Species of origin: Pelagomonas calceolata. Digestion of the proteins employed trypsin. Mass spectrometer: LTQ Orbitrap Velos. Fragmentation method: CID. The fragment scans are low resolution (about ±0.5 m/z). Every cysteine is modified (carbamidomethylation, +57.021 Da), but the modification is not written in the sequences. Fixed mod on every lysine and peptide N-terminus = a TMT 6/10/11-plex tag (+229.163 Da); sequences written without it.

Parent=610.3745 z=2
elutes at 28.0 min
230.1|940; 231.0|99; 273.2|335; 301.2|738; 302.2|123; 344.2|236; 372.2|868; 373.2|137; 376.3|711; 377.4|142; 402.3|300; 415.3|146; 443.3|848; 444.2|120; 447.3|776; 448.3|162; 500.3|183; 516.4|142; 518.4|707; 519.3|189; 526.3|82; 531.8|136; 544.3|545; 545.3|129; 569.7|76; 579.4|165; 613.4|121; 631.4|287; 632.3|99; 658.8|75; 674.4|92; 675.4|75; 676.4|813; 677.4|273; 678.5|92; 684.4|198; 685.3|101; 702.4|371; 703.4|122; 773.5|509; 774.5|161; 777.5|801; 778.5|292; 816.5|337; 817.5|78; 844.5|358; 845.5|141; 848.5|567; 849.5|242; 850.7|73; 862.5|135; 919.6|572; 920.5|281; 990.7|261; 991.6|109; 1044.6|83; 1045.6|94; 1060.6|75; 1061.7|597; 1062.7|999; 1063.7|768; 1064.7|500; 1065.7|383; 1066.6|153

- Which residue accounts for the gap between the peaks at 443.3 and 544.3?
  Gap of 101.0 observed, consistent with residue mass 101.0 for threonine (T).

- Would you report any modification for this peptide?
  Nope.

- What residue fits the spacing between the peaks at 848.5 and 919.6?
  gap=71.1; residue=alanine (A); residue mass=71.0

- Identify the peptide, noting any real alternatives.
  AAATSAAAK
Assignment confidence: near certain, 99%
Next best: none close

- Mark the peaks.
  273.2: a1, 301.2: b1, 344.2: a2, 372.2: b2, 373.2: b2 M+1, 376.3: y1, 377.4: y1 M+1, 415.3: a3, 443.3: b3, 444.2: b3 M+1, 447.3: y2, 448.3: y2 M+1, 500.3: y3-H2O, 516.4: a4, 518.4: y3, 519.3: y3 M+1, 526.3: b4-H2O, 544.3: b4, 545.3: b4 M+1, 613.4: b5-H2O, 631.4: b5, 632.3: b5 M+1, 674.4: a6, 676.4: y5, 677.4: y5 M+1, 684.4: b6-H2O, 685.3: b6-H2O M+1, 702.4: b6, 703.4: b6 M+1, 773.5: b7, 774.5: b7 M+1, 777.5: y6, 778.5: y6 M+1, 844.5: b8, 845.5: b8 M+1, 848.5: y7, 849.5: y7 M+1, 919.6: y8, 920.5: y8 M+1

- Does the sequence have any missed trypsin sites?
  No missed cleavages.

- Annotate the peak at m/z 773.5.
  The identity of the m/z 773.5 peak is b7: the first 7 residues (AAATSAA), charge 1+.

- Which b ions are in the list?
  b1, b2, b3, b4, b5, b6, b7 and b8.

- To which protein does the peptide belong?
  ATP synthase subunit b (PCAL00307_LOCUS4230, A0A7S3ZNE8), residues 230 to 238.